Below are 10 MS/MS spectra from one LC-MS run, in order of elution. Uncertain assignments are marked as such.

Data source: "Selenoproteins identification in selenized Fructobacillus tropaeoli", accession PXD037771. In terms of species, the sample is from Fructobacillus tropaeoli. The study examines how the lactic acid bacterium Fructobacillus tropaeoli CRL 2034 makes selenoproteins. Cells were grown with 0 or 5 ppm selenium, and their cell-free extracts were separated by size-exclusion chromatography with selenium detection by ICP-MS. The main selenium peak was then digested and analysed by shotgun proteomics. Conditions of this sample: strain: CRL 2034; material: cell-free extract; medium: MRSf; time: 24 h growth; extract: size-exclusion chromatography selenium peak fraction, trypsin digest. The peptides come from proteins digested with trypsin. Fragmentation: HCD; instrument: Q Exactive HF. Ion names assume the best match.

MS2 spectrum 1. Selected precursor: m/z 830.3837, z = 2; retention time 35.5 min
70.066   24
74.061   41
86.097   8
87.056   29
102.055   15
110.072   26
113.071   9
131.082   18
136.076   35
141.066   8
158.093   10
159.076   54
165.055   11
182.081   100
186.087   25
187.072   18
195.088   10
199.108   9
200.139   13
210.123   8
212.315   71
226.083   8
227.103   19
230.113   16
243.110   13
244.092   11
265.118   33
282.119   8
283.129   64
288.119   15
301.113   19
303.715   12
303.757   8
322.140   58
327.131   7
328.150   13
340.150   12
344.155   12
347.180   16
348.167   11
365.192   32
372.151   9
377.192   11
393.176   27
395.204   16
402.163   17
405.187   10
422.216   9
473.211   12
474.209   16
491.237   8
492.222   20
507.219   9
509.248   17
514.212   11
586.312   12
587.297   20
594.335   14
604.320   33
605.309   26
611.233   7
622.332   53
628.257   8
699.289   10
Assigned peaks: y1 = 182.081; y2 = 283.129; y3 = 340.150; b3 = 365.192; b4 = 422.216; b5 = 509.248; b6 = 622.332; y2-H2O = 265.118; y3-H2O = 322.140; y4-H2O = 393.176; y5-H2O = 507.219; b2-H2O = 210.123; b3-H2O = 347.180; b3-NH3 = 348.167; b4-NH3 = 405.187; b5-H2O = 491.237; b5-NH3 = 492.222; b6-H2O = 604.320; b6-NH3 = 605.309; a2 = 200.139; a6 = 594.335; internal-TG-CO = 131.082; internal-TG-H2O = 141.066; internal-NA-CO = 158.093; internal-TG = 159.076; internal-NA = 186.087; internal-GE = 187.072; internal-HG = 195.088; internal-PE-CO = 199.108; internal-EN-H2O = 226.083; internal-PE = 227.103; internal-AGT = 230.113; internal-NAG = 243.110; internal-EN = 244.092; internal-HGS = 282.119; internal-ETG = 288.119; internal-GEN = 301.113; internal-PET = 328.150; internal-NAGT = 344.155; internal-GENA = 372.151; internal-HGSL = 395.204; internal-TGEN = 402.163; internal-PETGE = 514.212; internal-PETGEN = 628.257; imm(P) = 70.066; imm(T) = 74.061; imm(L/I) = 86.097; imm(N) = 87.056; imm(E) = 102.055; imm(H) = 110.072; imm(Y) = 136.076
Candidate: QVHGSLPETGENAGTY
Match probability: 90%

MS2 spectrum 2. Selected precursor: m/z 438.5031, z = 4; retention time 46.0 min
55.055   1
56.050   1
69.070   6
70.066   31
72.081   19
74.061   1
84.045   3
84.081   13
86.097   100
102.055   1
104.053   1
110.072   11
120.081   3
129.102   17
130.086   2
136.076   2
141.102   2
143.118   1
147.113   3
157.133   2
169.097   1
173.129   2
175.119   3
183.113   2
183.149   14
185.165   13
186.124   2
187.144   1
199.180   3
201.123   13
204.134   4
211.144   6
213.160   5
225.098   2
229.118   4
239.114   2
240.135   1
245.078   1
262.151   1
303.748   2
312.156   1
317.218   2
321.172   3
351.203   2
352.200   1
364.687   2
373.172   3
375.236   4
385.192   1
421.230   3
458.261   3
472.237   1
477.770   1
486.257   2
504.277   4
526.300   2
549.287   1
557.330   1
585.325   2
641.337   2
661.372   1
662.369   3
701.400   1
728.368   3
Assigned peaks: y1 = 175.119; y2 = 262.151; y3 = 375.236; y4 = 504.277; y5 = 641.337; y5++ = 321.172; y6 = 728.368; y6++ = 364.687; y7++ = 421.230; y8++ = 477.770; y9++ = 526.300; y9+++ = 351.203; b2 = 213.160; b5 = 585.325; a2 = 185.165; a5 = 557.330; internal-LS-CO = 173.129; internal-LS-H2O = 183.113; internal-LP-CO = 183.149; internal-LS = 201.123; internal-LP = 211.144; internal-SH = 225.098; internal-DL = 229.118; internal-ED = 245.078; internal-KED = 373.172; internal-VKED = 472.237; internal-KEDL = 486.257; imm(P) = 70.066; imm(V) = 72.081; imm(E-H2O) = 84.045; imm(K-NH3) = 84.081; imm(L/I) = 86.097; imm(E) = 102.055; imm(H) = 110.072
Candidate: IVKEDLPILSHEISR via the M+2 peak
Match probability: 98%

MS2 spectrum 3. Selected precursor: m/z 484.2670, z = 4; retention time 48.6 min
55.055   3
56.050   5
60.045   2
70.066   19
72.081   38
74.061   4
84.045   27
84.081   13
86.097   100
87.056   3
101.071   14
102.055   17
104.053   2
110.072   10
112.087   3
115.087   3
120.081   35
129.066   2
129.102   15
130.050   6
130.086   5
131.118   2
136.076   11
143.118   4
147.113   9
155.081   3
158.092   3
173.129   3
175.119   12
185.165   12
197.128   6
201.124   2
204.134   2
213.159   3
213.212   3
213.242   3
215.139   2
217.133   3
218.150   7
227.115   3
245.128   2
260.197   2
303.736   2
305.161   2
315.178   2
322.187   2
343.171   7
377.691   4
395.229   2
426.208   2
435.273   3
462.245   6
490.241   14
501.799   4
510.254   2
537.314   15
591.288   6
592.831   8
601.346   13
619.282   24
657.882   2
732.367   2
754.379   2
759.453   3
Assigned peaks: y1 = 175.119; y2 = 322.187; y3 = 435.273; y6 = 759.453; y8++ = 501.799; y9++ = 537.314; y10++ = 601.346; y11++ = 657.882; b3 = 343.171; b4 = 490.241; b5 = 619.282; b6 = 732.367; y1-NH3 = 158.092; y2-NH3 = 305.161; y10-NH3++ = 592.831; a3 = 315.178; a4 = 462.245; a5 = 591.288; internal-VI-CO = 185.165; internal-VI = 213.159; imm(S) = 60.045; imm(P) = 70.066; imm(V) = 72.081; imm(E-H2O) = 84.045; imm(L/I) = 86.097; imm(Q) = 101.071; imm(E) = 102.055; imm(R-NH3) = 112.087; imm(F) = 120.081
Candidate: REGFELQASRPQVIFR via the M+1 peak
Match probability: 99%

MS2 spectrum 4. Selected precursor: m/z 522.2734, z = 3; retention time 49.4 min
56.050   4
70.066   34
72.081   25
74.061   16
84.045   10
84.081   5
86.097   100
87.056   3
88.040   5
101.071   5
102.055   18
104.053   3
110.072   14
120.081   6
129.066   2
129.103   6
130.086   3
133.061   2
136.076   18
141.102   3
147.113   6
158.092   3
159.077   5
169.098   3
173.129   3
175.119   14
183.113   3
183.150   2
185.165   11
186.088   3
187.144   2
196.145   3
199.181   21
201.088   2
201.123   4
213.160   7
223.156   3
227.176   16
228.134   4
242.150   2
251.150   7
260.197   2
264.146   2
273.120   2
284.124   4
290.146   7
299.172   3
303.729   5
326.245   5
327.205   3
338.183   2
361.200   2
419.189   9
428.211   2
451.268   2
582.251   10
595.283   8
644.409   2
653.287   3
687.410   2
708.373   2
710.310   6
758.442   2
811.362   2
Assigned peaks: y1 = 175.119; y2 = 290.146; y3 = 419.189; y4 = 582.251; y5 = 653.287; y6 = 710.310; y7 = 811.362; b2 = 227.176; b3 = 326.245; y1-NH3 = 158.092; y2-NH3 = 273.120; a2 = 199.181; internal-GA-CO = 101.071; internal-GA = 129.066; internal-TG = 159.077; internal-LV-CO = 185.165; internal-NA = 186.088; internal-AE = 201.088; internal-LV = 213.160; internal-LN = 228.134; internal-LNA = 299.172; internal-VLN = 327.205; internal-LNAE = 428.211; imm(V) = 72.081; imm(T) = 74.061; imm(E-H2O) = 84.045; imm(L/I) = 86.097; imm(N) = 87.056; imm(D) = 88.040; imm(E) = 102.055; imm(Y) = 136.076
Candidate: LLVLNAETGAYEDR via the M+1 peak
Match probability: 99%

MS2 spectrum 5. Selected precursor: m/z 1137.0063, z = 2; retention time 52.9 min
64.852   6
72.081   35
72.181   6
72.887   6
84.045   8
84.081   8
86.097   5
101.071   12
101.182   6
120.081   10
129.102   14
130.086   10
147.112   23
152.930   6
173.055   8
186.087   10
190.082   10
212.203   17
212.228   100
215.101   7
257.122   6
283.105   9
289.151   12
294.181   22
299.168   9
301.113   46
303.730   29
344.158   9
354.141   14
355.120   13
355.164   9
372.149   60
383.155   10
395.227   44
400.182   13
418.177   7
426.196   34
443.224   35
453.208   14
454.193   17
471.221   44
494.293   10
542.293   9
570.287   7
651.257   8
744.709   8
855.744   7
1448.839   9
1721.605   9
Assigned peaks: y1 = 147.112; y2 = 294.181; y3 = 395.227; y4 = 494.293; b2 = 215.101; b4 = 400.182; b5 = 471.221; b6 = 570.287; y1-H2O = 129.102; y1-NH3 = 130.086; b4-NH3 = 383.155; b5-H2O = 453.208; b5-NH3 = 454.193; a5 = 443.224; a6 = 542.293; internal-GQA = 257.122; internal-N[+0.9840]GQ = 301.113; internal-QDQ = 372.149; imm(V) = 72.081; imm(Q-NH3) = 84.045; imm(K-NH3) = 84.081; imm(Q) = 101.071; imm(F) = 120.081
Candidate: VN[+0.9840]GQAVDFTMDNDQDQVTFK
Match probability: 90%

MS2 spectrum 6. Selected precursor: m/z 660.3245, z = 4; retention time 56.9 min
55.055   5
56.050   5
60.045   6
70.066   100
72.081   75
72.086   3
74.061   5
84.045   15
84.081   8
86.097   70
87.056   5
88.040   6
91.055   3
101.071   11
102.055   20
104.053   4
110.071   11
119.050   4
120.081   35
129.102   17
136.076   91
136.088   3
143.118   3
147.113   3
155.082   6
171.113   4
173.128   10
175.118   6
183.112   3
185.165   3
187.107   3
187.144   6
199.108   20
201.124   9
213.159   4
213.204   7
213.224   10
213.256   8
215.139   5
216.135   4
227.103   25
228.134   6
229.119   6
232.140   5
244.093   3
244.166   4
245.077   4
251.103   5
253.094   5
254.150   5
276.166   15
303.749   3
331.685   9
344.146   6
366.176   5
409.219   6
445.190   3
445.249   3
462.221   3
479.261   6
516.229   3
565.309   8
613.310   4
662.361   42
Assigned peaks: -
Candidate: no reliable match

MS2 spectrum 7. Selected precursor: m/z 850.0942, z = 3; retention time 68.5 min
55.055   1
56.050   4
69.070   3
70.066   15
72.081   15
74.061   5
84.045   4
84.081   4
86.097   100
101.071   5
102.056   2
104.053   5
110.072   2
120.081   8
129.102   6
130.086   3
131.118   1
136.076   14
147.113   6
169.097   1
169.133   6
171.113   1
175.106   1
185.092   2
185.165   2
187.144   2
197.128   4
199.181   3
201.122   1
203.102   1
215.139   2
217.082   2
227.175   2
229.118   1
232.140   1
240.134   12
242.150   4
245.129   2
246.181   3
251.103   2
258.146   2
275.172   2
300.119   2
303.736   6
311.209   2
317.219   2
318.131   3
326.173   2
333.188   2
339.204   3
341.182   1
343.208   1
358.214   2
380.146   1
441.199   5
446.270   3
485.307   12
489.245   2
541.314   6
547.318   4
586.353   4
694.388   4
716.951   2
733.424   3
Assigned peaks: y1 = 147.113; y1++ = 74.061; y2 = 246.181; y3 = 317.219; y5 = 485.307; y6 = 586.353; y7 = 733.424; b3 = 258.146; y1-H2O = 129.102; y1-NH3 = 130.086; y7-H2O++ = 358.214; b3-H2O = 240.134; internal-PA = 169.097; internal-GI = 171.113; internal-TT-CO = 175.106; internal-TT-H2O = 185.092; internal-IT-CO = 187.144; internal-IT-H2O = 197.128; internal-IL-CO = 199.181; internal-SI = 201.122; internal-TT = 203.102; internal-IT = 215.139; internal-TD = 217.082; internal-IL = 227.175; internal-IQ = 242.150; internal-TTD-H2O = 300.119; internal-TTD = 318.131; internal-PAAV = 339.204; internal-TPAA = 341.182; internal-TDY = 380.146; imm(P) = 70.066; imm(V) = 72.081; imm(Q-NH3) = 84.045; imm(K-NH3) = 84.081; imm(L/I) = 86.097; imm(Q) = 101.071; imm(F) = 120.081; imm(Y) = 136.076
Candidate: GSIQN[+0.9840]GTDYGILITTDYFTPAAVK via the M+2 peak
Match probability: 55%

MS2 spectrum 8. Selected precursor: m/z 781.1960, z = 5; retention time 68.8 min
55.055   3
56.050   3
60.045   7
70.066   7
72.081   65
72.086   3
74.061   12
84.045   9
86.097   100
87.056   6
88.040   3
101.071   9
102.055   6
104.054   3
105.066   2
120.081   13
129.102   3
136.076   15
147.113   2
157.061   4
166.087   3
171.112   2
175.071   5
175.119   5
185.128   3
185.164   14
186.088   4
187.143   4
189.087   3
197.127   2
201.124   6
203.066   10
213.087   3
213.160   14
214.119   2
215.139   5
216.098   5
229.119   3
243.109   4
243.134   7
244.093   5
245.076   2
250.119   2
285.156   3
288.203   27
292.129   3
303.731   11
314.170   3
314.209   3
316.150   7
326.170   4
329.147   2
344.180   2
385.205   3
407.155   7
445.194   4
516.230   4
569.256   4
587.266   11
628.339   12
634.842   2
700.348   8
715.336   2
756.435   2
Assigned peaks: y1 = 175.119; y2 = 288.203; y5 = 628.339; y6 = 756.435; b2 = 203.066; b3 = 316.150; b4 = 445.194; b5 = 516.230; b6 = 587.266; b7 = 700.348; b6-H2O = 569.256; a1 = 60.045; a2 = 175.071; internal-VA = 171.112; internal-AL = 185.128; internal-LV-CO = 185.164; internal-AN = 186.088; internal-TL-CO = 187.143; internal-TS = 189.087; internal-TL-H2O = 197.127; internal-VT = 201.124; internal-LV = 213.160; internal-TL = 215.139; internal-SQ = 216.098; internal-DL = 229.119; internal-NQ = 243.109; internal-LE = 243.134; internal-QD = 244.093; internal-DE = 245.076; internal-VAN = 285.156; internal-YQ = 292.129; internal-LEA = 314.170; internal-LVT = 314.209; internal-LET-H2O = 326.170; internal-LET = 344.180; internal-LEAA = 385.205; imm(P) = 70.066; imm(V) = 72.081; imm(T) = 74.061; imm(E-H2O) = 84.045; imm(L/I) = 86.097; imm(N) = 87.056; imm(D) = 88.040; imm(Q) = 101.071; imm(E) = 102.055; imm(Y) = 136.076
Candidate: SDLEAALVTSQDENQLETLVANYQNADVIKPQDLR via the M+1 peak
Match probability: 85%

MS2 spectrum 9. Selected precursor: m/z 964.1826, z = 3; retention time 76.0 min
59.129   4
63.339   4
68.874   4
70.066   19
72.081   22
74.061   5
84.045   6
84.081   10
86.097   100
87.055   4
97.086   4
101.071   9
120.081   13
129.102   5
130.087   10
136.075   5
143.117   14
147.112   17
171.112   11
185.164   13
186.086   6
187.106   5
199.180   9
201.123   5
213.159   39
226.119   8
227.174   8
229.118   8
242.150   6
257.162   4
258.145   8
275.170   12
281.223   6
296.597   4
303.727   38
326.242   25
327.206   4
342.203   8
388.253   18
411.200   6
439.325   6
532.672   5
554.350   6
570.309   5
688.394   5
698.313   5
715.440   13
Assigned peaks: y1 = 147.112; y1++ = 74.061; y2 = 275.170; y3 = 388.253; b2 = 213.159; b3 = 326.242; b4 = 439.325; b5 = 554.350; y1-H2O = 129.102; y1-NH3 = 130.087; y2-H2O = 257.162; y2-NH3 = 258.145; a2 = 185.164; internal-LL-CO = 199.180; internal-ID-CO = 201.123; internal-PQ = 226.119; internal-LL = 227.174; internal-ID = 229.118; internal-LQ = 242.150; internal-LID = 342.203; imm(P) = 70.066; imm(V) = 72.081; imm(Q-NH3) = 84.045; imm(K-NH3) = 84.081; imm(L/I) = 86.097; imm(N) = 87.055; imm(Q) = 101.071; imm(F) = 120.081
Candidate: VLLIDLDPQAN[+0.9840]ATDLLFTTMSNILQK via the M+2 peak
Match probability: 35%
Close rivals: VLLIDLDPQANATDLLFTTMSN[+0.9840]ILQK via the M+2 peak (25%); VLLIDLDPQ[+0.9840]ANATDLLFTTMSNILQK via the M+2 peak (10%)

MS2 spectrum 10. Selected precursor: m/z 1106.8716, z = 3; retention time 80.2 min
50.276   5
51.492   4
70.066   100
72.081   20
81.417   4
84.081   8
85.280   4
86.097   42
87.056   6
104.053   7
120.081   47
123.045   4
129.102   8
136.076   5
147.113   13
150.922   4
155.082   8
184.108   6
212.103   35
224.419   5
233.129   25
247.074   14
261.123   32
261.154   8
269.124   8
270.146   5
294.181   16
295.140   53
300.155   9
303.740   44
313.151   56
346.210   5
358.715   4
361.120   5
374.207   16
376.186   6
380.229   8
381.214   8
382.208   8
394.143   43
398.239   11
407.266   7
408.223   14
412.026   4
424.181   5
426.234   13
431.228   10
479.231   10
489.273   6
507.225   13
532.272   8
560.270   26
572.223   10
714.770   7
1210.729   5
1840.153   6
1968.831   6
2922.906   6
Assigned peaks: y1 = 147.113; y2 = 294.181; y3 = 407.266; b2 = 247.074; b3 = 394.143; b4 = 507.225; y1-H2O = 129.102; a4 = 479.231; internal-PNT-H2O = 295.140; internal-LGE = 300.155; internal-PNT = 313.151; internal-PYL = 374.207; internal-DFL = 376.186; internal-PNTL = 426.234; internal-PYLG = 431.228; internal-DFLI = 489.273; internal-PYLGE = 560.270; imm(P) = 70.066; imm(V) = 72.081; imm(K-NH3) = 84.081; imm(L/I) = 86.097; imm(N) = 87.056; imm(M) = 104.053; imm(F) = 120.081; imm(Y) = 136.076
Candidate: MDFLIDENNVPYLGEPNTLPGFTNMSLFK via the M+2 peak
Match probability: 55%